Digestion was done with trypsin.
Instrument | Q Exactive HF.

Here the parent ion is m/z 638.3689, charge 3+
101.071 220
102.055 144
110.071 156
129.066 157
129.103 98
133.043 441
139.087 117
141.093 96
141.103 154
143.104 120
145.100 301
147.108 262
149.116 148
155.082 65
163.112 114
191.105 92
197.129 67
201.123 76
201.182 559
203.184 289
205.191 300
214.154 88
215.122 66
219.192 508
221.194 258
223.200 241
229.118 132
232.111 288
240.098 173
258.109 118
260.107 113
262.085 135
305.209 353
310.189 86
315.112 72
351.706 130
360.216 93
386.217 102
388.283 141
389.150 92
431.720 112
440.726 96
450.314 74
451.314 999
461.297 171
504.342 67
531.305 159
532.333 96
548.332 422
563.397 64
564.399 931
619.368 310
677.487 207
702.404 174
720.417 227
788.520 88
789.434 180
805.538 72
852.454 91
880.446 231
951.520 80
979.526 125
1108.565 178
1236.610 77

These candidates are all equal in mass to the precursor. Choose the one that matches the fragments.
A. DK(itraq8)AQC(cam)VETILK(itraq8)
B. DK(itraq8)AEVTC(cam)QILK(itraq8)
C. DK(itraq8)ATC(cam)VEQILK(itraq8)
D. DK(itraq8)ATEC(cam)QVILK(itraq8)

Chosen: C (DK(itraq8)ATC(cam)VEQILK(itraq8)).

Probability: 99%
Fragment ions:
mz,ion
451.314,y1
564.399,y2
677.487,y3
805.538,y4
548.332,b2
619.368,b3
310.189,b3(2+)
720.417,b4
880.446,b5
440.726,b5(2+)
979.526,b6
1108.565,b7
1236.610,b8
788.520,y4-17
531.305,b2-17
702.404,b4-18
351.706,b4-18(2+)
431.720,b5-18(2+)
852.454,a5
951.520,a6
389.150,int. C(cam)VE
101.071,immonium Q
102.055,immonium E
133.043,immonium C(cam)
305.209,tag ion